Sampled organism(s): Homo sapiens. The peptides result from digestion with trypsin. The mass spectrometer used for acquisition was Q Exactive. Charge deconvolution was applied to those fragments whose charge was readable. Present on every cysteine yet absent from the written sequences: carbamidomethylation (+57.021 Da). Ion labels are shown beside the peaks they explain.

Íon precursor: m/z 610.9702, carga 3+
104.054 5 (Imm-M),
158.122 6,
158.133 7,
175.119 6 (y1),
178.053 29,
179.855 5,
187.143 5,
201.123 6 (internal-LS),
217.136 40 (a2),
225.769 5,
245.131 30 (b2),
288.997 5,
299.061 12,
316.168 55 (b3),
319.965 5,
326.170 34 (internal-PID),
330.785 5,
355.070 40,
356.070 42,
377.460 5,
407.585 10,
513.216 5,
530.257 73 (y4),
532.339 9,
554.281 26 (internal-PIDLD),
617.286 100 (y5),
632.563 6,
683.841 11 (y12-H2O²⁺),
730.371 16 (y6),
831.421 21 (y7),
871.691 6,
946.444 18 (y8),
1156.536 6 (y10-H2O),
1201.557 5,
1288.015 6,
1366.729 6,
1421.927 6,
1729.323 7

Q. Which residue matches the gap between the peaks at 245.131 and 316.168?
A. Here the gap is 71.037, a match for alanine (A) with its residue mass of 71.037.

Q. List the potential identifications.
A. MLAMPIDLDTLSPEER - 0.99

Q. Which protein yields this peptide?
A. Large ribosomal subunit protein mL55 (MRPL55, Q7Z7F7), residues 74 to 89.

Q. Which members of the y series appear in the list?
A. y1, y4, y5, y6, y7 and y8.